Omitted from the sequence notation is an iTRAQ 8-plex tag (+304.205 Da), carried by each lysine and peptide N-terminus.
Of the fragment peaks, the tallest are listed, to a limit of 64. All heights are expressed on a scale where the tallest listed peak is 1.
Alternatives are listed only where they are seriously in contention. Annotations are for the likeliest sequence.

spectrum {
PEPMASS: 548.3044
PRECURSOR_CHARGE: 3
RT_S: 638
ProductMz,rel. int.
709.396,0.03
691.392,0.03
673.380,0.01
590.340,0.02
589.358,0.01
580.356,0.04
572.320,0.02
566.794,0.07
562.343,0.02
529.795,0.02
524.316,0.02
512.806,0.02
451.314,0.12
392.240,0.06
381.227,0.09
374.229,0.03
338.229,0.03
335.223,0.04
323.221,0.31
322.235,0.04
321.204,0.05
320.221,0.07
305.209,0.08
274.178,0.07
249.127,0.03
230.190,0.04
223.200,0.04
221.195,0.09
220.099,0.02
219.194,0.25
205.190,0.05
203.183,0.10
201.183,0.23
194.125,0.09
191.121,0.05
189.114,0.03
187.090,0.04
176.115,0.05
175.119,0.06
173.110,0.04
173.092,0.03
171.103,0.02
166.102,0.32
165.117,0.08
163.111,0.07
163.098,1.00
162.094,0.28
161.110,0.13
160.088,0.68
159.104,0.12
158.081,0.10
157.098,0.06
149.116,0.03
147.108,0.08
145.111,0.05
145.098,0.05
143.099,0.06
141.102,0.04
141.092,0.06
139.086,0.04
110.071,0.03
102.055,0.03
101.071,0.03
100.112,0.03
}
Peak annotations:
y1: 451.314
intact tag: 305.209
b1: 392.240
y2: 580.356
immonium E: 102.055
y3: 709.396
b4: 691.392
b3: 590.340
a3: 562.343
b4-H2O: 673.380
Match: SPTTATAEEK - 0.90
Formula: C56[13C]14H119N17[15N]2O25
Calculated monoisotopic mass: 1641.9035 Da
Explained intensity: 8%
Protein's organism: Acanthochromis polyacanthus
Residues the ladder does not order: P2-T3, A5-A7

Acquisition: The sample analysed here came from Acanthochromis polyacanthus. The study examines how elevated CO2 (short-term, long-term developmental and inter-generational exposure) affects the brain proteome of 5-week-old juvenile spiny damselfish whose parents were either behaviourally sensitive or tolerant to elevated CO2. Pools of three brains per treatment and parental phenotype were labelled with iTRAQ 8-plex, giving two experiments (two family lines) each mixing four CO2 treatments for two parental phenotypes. Sample details: material: whole brain; time: juvenile, 5 weeks old; extract: protein, tryptic peptides, SCX fractionated; mixed channels: control and elevated CO2 (short-term, long-term, inter-generational) for sensitive and tolerant parental phenotypes. Protein digestion was performed with trypsin. Analysis was carried out on Q Exactive HF.